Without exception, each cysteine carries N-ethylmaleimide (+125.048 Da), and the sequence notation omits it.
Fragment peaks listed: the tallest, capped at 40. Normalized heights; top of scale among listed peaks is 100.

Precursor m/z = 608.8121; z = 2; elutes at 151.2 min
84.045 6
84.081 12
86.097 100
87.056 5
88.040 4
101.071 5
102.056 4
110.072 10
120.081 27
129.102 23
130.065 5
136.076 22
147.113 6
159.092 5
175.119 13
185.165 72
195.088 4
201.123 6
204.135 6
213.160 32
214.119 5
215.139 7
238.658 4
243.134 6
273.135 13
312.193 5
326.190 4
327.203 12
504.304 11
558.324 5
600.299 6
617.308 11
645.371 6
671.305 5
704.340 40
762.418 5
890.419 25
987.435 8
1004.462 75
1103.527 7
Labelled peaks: imm. L/I = 86.10; imm. N = 87.06; imm. W = 159.09; y1 = 175.12; a2 = 185.17; b2 = 213.16; int VN = 214.12; int TL = 215.14; b3 = 327.20; parent-NH3^2+ = 600.30; y4 = 617.31; y5 = 704.34; y6 = 890.42; y7-NH3 = 987.44; y7 = 1004.46; y8 = 1103.53
Matches:
1. LVNWSCTLR (prob. 0.99)
Modifications: only the fixed ones; Molecular formula: C54H85N15O15S; Bonds covered: 6 of 8; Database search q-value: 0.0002

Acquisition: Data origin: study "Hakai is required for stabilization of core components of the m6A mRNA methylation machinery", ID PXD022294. The sample comes from Drosophila melanogaster. S2R+ cells depleted by dsRNA over 6 days, MG132 for 6 h before RIPA lysis; SILAC heavy/light lysates mixed 1:1, in-gel trypsin digestion, C18 StageTips; LC-MS/MS on Q Exactive Plus, MaxQuant quantification. Conditions of this sample: strain: S2R+; material: cells; genotype: control knockdown (lacZ dsRNA). Peptides were produced with trypsin as the protease. Instrument: Q Exactive Plus (fragmentation by HCD).